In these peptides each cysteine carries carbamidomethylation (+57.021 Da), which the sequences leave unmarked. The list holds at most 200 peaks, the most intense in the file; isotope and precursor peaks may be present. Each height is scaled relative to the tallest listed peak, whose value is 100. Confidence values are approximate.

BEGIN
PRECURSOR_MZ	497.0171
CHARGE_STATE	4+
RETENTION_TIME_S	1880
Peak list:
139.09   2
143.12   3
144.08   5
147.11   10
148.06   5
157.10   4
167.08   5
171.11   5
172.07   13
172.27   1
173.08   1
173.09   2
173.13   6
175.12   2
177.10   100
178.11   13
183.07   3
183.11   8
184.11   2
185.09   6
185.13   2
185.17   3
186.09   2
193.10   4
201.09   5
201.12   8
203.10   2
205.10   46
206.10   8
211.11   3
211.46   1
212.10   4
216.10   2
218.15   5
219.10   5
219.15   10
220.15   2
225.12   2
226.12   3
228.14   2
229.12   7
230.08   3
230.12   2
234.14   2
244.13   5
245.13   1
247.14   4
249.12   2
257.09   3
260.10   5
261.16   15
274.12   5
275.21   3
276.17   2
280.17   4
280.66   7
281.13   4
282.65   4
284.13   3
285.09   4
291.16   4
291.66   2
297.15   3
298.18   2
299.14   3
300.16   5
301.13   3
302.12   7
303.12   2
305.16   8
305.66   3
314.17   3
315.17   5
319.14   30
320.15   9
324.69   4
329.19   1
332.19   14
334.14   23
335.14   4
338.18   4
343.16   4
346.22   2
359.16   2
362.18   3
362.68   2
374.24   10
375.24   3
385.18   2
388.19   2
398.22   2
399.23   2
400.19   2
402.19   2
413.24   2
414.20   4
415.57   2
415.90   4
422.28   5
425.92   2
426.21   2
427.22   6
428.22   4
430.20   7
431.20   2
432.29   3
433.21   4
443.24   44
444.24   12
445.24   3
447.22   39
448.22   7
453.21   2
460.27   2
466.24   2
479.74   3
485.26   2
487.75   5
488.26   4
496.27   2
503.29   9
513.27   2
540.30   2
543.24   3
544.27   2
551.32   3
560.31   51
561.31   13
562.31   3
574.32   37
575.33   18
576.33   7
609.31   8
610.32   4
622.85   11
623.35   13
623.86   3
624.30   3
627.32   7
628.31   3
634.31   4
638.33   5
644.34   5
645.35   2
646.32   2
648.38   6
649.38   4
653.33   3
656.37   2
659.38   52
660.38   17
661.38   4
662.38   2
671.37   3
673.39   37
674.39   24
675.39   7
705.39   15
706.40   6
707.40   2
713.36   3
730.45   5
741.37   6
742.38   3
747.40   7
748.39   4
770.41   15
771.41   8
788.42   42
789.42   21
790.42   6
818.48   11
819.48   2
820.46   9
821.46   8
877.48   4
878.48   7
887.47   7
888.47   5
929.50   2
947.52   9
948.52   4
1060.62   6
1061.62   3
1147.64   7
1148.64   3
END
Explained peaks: y1 147.11 | y2 275.21 | y3 422.28 | y4 551.32 | y5 648.38 | y5²⁺ 324.69 | y6 705.39 | y7 818.48 | y8 947.52 | y9 1060.62 | y10 1147.64 | y10²⁺ 574.32 | y11²⁺ 622.85 | y11³⁺ 415.57 | b3 329.19 | b4 443.24 | b6 627.32 | b6²⁺ 314.17 | b7 741.37 | b4-NH3 426.21 | b6-H2O 609.31 | b6-H2O²⁺ 305.16 | b7-H2O²⁺ 362.18 | internal PSI-H2O 280.17 | internal NPS-H2O 281.13 | internal GPE 284.13 | internal PSI 298.18 | internal NPS 299.14 | internal ELG 300.16 | internal IELG 413.24 | internal PSIE 427.22 | internal GPEF 431.20 | b6-H2O²⁺ 13C 305.66 | b7-H2O²⁺ 13C 362.68 | b4 13C 444.24 | b4 13C2 445.24 | b6-H2O 13C 610.32 | y11²⁺ 13C 623.35 | y11²⁺ 13C2 623.86 | y5 13C 649.38 | y6 13C 706.40 | y6 13C2 707.40 | y8 13C 948.52 | y9 13C 1061.62 | y10 13C 1148.64
ID: ARTNPSNPSIELGPEFKK (prob. 0.99)
Mods: none | Precursor error: +0.8 ppm | Explained intensity: 22% | Cleavages seen: 14 of 17 | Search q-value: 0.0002 | Order taken from the database: A1-T3, P5-S6

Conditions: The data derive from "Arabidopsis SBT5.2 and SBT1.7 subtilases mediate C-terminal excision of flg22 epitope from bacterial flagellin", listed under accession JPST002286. Protein cleavage by trypsin. How were the spectra acquired? On Q Exactive, using HCD.